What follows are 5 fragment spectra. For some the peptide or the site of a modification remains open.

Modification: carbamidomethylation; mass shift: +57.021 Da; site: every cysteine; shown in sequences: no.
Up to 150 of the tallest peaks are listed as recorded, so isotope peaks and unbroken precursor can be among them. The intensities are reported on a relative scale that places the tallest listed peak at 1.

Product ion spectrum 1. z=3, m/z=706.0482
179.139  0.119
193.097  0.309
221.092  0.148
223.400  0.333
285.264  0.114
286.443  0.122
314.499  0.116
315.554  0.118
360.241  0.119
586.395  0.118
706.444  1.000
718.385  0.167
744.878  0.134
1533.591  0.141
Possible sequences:
- GYMNVVNLAELYYILGRK (0.60)
Precursor neutral mass: 2115.123 Da
Peak assignments:
  360.241 y3
  586.395 y5
  221.092 b2
  193.097 a2

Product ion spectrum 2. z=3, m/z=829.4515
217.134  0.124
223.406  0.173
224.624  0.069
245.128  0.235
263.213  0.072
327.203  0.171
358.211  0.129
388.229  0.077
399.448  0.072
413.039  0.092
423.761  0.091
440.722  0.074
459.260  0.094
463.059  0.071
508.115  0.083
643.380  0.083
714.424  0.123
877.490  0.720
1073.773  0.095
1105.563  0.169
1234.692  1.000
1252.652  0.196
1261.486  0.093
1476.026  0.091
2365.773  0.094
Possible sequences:
- QTTIHGEASTLLPFIYAALAAAAR (0.90)
Mods: none | Cleavages seen: 4 of 23 | Organism: Nitrososphaera viennensis | Precursor neutral mass: 2485.333 Da | Residues the ladder does not order: Q1-L12, P13-I15, A17-A20, A21-R24
Peak assignments:
  388.229 y4
  714.424 y8
  877.490 y9
  1234.692 y12
  1252.652 b12
  217.134 int. PF-CO
  245.128 int. PF
  327.203 int. AALA
  358.211 int. LPF

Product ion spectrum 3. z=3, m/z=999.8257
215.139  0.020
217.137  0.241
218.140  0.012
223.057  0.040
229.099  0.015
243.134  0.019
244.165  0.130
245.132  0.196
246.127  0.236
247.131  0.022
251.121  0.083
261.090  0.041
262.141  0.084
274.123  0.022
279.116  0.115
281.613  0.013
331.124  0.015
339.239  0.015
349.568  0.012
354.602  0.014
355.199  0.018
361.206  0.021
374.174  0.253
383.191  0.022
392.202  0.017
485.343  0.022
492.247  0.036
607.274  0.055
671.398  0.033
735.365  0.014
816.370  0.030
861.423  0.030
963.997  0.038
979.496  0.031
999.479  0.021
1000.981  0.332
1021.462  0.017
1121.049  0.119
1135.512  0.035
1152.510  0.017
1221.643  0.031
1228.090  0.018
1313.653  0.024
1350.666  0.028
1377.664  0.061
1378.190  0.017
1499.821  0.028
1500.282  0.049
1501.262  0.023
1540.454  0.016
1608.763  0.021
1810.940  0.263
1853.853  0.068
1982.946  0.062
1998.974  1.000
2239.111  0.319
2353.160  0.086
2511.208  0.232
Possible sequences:
- LMELGTNPTDDPARWEQESGVGKLEPK (0.90)
Mods: none | Cleavages seen: 8 of 26 | Organism: Nitrososphaera viennensis | Precursor neutral mass: 2996.455 Da | Residues the ladder does not order: L1-M2, G5-T6, P8-D11, P12-V21, G22-E25, P26-K27
Peak assignments:
  244.165 y2
  671.398 y6
  1810.940 y16
  2239.111 y20
  2353.160 y21
  2511.208 y23
  245.132 b2
  374.174 b3
  1377.664 b25^2+
  355.199 y3-H2O
  735.365 y13-NH3^2+
  217.137 a2
  215.139 int. EL-CO
  243.134 int. EL
  261.090 int. ME
  218.140 a2 iso1

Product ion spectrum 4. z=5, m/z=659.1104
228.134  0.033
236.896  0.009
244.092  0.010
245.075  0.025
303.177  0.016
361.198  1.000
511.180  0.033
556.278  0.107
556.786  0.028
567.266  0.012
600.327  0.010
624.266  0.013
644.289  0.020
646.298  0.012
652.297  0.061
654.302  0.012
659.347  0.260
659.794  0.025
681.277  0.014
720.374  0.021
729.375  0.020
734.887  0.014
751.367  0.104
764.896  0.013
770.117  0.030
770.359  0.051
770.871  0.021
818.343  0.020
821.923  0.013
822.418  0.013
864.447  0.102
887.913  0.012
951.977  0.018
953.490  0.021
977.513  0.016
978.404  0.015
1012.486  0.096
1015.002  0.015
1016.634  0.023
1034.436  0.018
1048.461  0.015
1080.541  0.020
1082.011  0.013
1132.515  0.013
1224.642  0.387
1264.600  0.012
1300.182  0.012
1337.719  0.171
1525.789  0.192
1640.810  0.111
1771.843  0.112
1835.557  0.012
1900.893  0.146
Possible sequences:
- SQDEEHIGHVMKEMDGMIIVWGHRDWR (0.90)
Mods: none | Cleavages seen: 12 of 26 | Organism: Nitrososphaera viennensis | Precursor neutral mass: 3290.516 Da | Residues the ladder does not order: S1-V10, W21-D25, W26-R27
Peak assignments:
  361.198 y2
  1012.486 y7
  556.278 y8^2+
  1224.642 y9
  1337.719 y10
  734.887 y11^2+
  1525.789 y12
  1640.810 y13
  1771.843 y14
  1900.893 y15
  1015.002 y16^2+
  1132.515 b10
  1034.436 b18^2+
  751.367 y5-H2O
  244.092 int. QD
  245.075 int. DE
  511.180 int. DEEH

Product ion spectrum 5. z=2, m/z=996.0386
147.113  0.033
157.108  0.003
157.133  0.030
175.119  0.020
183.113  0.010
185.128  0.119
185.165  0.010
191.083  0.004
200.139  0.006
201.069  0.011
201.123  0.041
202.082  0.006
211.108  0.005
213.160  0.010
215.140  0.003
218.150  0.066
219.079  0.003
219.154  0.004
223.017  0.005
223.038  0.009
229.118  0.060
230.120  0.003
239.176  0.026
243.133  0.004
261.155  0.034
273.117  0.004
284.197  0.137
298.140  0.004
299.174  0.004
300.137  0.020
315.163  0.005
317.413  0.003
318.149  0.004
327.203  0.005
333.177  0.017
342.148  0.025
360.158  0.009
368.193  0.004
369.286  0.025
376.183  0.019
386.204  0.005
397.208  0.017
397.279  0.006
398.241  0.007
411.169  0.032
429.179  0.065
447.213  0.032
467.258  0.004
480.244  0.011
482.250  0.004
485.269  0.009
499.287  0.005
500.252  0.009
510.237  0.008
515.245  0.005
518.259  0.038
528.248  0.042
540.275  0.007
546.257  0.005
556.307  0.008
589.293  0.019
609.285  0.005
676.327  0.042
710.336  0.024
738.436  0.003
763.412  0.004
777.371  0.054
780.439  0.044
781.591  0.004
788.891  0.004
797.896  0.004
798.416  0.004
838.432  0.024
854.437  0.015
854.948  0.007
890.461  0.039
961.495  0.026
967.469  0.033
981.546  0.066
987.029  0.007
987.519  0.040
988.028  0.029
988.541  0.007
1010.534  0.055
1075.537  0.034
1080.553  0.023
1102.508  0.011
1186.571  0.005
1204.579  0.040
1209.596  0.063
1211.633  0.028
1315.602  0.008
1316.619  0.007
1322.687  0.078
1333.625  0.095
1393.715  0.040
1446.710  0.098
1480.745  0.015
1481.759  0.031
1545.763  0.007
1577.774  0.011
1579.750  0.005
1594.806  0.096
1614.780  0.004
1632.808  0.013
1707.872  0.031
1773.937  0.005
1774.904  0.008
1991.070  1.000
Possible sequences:
- IAVINSALEIEKTEFDAK (0.99)
Mods: none | Cleavages seen: 16 of 17 | Organism: Nitrososphaera viennensis | Precursor neutral mass: 1990.063 Da | Residues the ladder does not order: I1-A2
Peak assignments:
  147.113 y1
  218.150 y2
  333.177 y3
  480.244 y4
  609.285 y5
  710.336 y6
  838.432 y7
  967.469 y8
  1080.553 y9
  1209.596 y10
  1322.687 y11
  1393.715 y12
  1480.745 y13
  1594.806 y14
  797.896 y14^2+
  1707.872 y15
  854.437 y15^2+
  185.128 b2
  284.197 b3
  397.279 b4
  1773.937 b16
  200.139 y2-H2O
  201.123 y2-NH3
  315.163 y3-H2O
  1577.774 y14-NH3
  788.891 y14-H2O^2+
  157.133 a2
  369.286 a4
  987.029 parent-H2O^2+
  987.519 parent-NH3^2+
  1991.070 parent
  273.117 int. NSA
  327.203 int. VIN
  386.204 int. INSA
  398.241 int. AVIN
  219.154 y2 iso1
  988.028 parent-NH3^2+ iso1

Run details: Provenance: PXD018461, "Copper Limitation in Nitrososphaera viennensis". Taxonomy: Nitrososphaera viennensis EN76. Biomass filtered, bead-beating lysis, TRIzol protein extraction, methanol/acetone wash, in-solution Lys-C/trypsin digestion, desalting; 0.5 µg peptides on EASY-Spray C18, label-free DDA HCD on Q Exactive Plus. Digested with trypsin. The mass spectrometer was Q Exactive Plus. Processing: isotope clusters collapsed and converted to charge 1; other peaks left as measured.